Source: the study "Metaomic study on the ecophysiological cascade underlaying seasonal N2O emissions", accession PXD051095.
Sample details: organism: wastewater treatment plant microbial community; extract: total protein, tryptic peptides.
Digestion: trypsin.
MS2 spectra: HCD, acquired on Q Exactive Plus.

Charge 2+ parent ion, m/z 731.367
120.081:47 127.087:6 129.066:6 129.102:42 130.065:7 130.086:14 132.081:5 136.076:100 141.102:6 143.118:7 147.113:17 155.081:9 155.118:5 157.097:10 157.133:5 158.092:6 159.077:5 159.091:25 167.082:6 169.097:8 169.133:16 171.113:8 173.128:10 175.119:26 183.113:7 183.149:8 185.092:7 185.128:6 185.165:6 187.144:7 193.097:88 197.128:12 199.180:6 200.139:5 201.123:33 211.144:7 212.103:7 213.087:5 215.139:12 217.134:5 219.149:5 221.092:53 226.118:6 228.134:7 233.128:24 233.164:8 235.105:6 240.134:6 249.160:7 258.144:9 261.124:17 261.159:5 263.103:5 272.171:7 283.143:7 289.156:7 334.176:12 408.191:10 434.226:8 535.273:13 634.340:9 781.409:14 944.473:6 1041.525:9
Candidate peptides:
- GYLSPYFISSAEK, 0.99
PTMs: none
Chemical formula: C69H100N14O21
Monoisotopic mass: 1460.7187 Da
Matched intensity: 65%
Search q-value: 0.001
From protein: Chaperonin GroEL (groEL, A0A0F7KF67)
Precursor neutral mass: 1460.719 Da
Stretches of unproven order: G1-Y2, I8-S9, S10-E12
Assignments: 147.113 is y1; 434.226 is y4; 634.340 is y6; 781.409 is y7; 944.473 is y8; 1041.525 is y9; 221.092 is b2; 334.176 is b3; 129.102 is y1-H2O; 130.086 is y1-NH3; 258.144 is y2-H2O; 193.097 is a2; 157.097 is internal SP-CO; 159.077 is internal SA; 167.082 is internal SP-H2O; 173.128 is internal LS-CO; 183.113 is internal LS-H2O; 185.092 is internal SP; 201.123 is internal LS; 233.128 is internal PY-CO; 233.164 is internal FI-CO; 261.124 is internal PY; 261.159 is internal FI; 408.191 is internal PYF; 120.081 is imm F; 136.076 is imm Y